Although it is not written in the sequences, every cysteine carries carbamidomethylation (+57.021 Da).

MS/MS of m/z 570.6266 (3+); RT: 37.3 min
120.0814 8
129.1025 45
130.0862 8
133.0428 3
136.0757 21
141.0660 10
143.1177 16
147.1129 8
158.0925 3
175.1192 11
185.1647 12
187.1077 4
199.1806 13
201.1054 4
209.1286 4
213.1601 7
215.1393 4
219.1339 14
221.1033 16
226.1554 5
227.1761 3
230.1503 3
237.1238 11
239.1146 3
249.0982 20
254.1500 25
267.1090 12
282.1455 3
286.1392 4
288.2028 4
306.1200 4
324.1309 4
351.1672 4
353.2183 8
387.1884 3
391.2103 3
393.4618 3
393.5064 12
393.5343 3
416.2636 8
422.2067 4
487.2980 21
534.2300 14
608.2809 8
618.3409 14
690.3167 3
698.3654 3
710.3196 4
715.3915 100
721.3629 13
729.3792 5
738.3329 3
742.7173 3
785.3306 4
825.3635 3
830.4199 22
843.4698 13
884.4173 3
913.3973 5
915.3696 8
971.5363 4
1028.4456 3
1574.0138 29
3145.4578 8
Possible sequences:
- EHGIDVTKDPMALQR, high
PTMs: none; Monoisotopic mass: 1708.8567 Da; Error: +0.8 ppm; Bonds covered: 8 of 14; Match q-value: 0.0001; Protein: Putative heat shock protein 70 (Hsp70) (A0A3Q0KK62)
Labelled peaks:
- 158.0925: y1-NH3
- 175.1192: y1
- 239.1146: a2
- 249.0982: b2-H2O
- 267.1090: b2
- 286.1392: internal GID
- 306.1200: b3-H2O
- 324.1309: b3
- 416.2636: y3
- 487.2980: y4
- 534.2300: b5-H2O
- 618.3409: y5
- 698.3654: y6-NH3
- 715.3915: y6
- 830.4199: y7

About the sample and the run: This one is from Schistosoma mansoni. Proteolysis was carried out with trypsin.